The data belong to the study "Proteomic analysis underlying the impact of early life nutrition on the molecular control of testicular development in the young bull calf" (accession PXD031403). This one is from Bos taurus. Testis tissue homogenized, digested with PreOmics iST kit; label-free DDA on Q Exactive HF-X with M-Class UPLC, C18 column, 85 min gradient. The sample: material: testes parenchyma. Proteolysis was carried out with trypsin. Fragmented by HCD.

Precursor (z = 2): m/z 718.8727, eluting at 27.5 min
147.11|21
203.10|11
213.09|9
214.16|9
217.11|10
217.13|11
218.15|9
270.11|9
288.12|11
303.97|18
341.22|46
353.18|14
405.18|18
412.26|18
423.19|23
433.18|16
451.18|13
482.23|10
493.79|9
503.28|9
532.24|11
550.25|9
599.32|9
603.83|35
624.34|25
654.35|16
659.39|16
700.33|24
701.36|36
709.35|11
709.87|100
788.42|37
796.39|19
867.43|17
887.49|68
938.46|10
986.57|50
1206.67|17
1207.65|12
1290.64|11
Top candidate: ETGYVVERPSTAK (very high, 99%)
PTMs: none; Theoretical neutral mass: 1435.7307 Da; Precursor mass error: +0.1 ppm; Share of listed intensity explained: 60%; Cleavages seen: 10 of 12; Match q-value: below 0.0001; Residues the ladder does not order: P9-T11
Assignments: 709.87 (parent-H2O(2+)), 887.49 (y8), 986.57 (y9), 788.42 (y7), 603.83 (y11(2+)), 423.19 (a4), 147.11 (y1), 433.18 (b4-H2O), 659.39 (y6), 654.35 (y12(2+)), 451.18 (b4), 1290.64 (b12), 532.24 (b5-H2O), 288.12 (b3), 203.10 (a2), 493.79 (y9(2+)), 550.25 (b5), 213.09 (b2-H2O), 218.15 (y2), 503.28 (y5), 270.11 (b3-H2O)